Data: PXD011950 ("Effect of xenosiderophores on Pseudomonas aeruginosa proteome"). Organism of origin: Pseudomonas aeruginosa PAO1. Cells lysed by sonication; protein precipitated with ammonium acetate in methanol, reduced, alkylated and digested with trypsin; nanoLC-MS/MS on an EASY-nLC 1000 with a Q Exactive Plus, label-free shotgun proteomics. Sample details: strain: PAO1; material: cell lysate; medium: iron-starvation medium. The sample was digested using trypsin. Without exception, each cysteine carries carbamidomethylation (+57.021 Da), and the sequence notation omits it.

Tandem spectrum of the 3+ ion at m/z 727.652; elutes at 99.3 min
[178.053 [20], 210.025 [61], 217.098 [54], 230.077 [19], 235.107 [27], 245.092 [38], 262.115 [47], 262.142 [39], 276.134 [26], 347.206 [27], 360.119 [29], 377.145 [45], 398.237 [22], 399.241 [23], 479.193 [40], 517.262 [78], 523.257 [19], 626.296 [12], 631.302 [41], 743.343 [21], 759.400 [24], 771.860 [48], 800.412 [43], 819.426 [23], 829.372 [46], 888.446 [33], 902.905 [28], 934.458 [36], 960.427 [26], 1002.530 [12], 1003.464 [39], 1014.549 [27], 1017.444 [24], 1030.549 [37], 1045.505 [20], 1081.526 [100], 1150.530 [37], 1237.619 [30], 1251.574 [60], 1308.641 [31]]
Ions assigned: 262.142: y(2) +DK | 517.262: y(5) +PSA | 631.302: y(6) +N | 759.400: y(7) +K | 888.446: y(8) +E | 1003.464: y(9) +D | 1150.530: y(10) +F | 1251.574: y(11) +T | 626.296: y(11) 2+ | 743.343: y(13) 2+ +SF | 771.860: y(14) 2+ +G | 829.372: y(15) 2+ +D | 902.905: y(16) 2+ +F | 960.427: y(17) 2+ +D | 1017.444: y(18) 2+ +N | 262.115: b(2) +FN | 377.145: b(3) +D | 245.092: b(2)-NH3 | 360.119: b(3)-NH3 | 217.098: internal-SF-H2O | 230.077: internal-ND | 235.107: internal-SF
Peptide call: FNDFDGSFTFDEKNPSADK
Confidence in the match: 0.99
Other contenders: none
Modifications: none; Backbone bonds with an ion: 14 of 18; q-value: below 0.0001; Source protein: UPF0312 protein PA0423 (PA0423, Q9I690); Protein positions: 53-71; Taxon: Pseudomonas aeruginosa; Neutral mass: 2179.934 Da; Residues whose order the peaks leave open: S7-F8, P15-A17, D18-K19